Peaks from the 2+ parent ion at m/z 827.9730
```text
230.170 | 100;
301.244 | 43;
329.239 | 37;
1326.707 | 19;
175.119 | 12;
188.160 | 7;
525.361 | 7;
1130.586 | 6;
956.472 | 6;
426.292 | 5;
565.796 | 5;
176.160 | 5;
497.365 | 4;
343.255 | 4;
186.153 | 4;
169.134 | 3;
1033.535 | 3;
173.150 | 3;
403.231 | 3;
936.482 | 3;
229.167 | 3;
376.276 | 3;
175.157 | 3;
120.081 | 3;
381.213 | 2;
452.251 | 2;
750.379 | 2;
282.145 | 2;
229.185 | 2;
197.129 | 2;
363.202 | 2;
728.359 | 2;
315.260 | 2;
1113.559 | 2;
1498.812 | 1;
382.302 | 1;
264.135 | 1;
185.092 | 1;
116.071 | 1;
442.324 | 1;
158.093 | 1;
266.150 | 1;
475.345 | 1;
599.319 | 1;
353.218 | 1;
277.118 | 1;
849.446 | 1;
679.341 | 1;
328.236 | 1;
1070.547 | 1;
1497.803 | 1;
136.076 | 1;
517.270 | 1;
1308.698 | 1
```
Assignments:
175.12	y1
403.23	y3
679.34	y5
750.38	y6
849.45	y7
936.48	y8
1033.54	y9
517.27	y9^2
1130.59	y10
565.80	y10^2
1326.71	y12
329.24	b1
426.29	b2
525.36	b3
158.09	y1-NH3
1113.56	y10-NH3
1308.70	y12-H2O
301.24	a1
497.37	a3
169.13	internal-PV-CO
185.09	internal-PS
197.13	internal-PV
264.14	internal-PPS-H2O
277.12	internal-FE
282.15	internal-PPS
381.21	internal-VPPS
452.25	internal-PPSVA
599.32	internal-PPSVAF
120.08	imm F
230.17	cleaved tag
Suggested sequence: (tmt)-VPVPPSVAFELDR (prob. 99%)
Calculated mass: 1653.9293 Da; Mass error: +1.3 ppm; Cleavages seen: 10 of 12; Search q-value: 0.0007; From protein: Rho guanine nucleotide exchange factor 1 (Arhgef1, Q61210); Residues: 110-122

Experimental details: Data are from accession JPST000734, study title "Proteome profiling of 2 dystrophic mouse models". The origin of the sample is Mus musculus. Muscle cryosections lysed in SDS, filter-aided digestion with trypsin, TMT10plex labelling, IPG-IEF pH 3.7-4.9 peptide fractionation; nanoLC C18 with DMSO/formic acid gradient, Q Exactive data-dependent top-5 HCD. Conditions of this sample: strain: C57BL/6 background; material: tibialis anterior muscle; health: mixed: healthy and Duchenne muscular dystrophy models; time: 16 weeks of age; multiplexed genotypes: wild type, mdx, mdx52 (3 mice each); fraction: IEF fraction 47. Digestion of the proteins employed trypsin. Instrument = Q Exactive; fragmentation = HCD.